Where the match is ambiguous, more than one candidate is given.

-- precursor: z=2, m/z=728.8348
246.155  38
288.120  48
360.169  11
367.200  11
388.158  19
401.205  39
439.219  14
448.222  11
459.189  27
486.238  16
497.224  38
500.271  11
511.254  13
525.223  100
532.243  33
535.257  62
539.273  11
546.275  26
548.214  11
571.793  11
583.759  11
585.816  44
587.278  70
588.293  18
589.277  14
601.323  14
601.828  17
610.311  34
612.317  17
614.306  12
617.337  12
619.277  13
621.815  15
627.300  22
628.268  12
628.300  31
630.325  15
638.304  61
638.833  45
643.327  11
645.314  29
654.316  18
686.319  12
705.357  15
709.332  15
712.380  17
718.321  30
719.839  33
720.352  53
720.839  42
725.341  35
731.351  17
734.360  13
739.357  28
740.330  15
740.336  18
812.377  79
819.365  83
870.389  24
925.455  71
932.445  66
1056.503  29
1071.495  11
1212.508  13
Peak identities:
mz,ion
246.155,y2 +AR
587.278,y5 +PED
718.321,y6 +M
819.365,y7 +T
932.445,y8 +L
535.257,y9(2+) +H
628.300,y10(2+) +W
388.158,b4
525.223,b5 +H
638.304,b6 +L
739.357,b7 +T
870.389,b8 +M
360.169,a4
497.224,a5
610.311,a6
719.839,parent-H2O(2+)
459.189,TMPE internal
Candidate: SGGWHLTMPEDAR, probability 0.99
PTMs: none; Mass error: -1.0 ppm; Explained intensity: 42%; Measured neutral mass: 1455.655 Da; Residues whose order the peaks leave open: S1-G3, P9-D11, A12-R13
Apparently also in the isolation window: TDALMLSGETAYGK, 2+, precursor 728.85. Ions: b3 288.120, y3 367.200, b4 401.205, b5 532.243, y7 725.341, y8 812.377, y9 925.455, y10 1056.503

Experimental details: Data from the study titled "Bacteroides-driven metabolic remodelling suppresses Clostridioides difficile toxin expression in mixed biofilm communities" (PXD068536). The biological source of the sample is Phocaeicola dorei CL02T00C15. The protein sample was treated with trypsin for digestion. These spectra were measured on timsTOF Pro.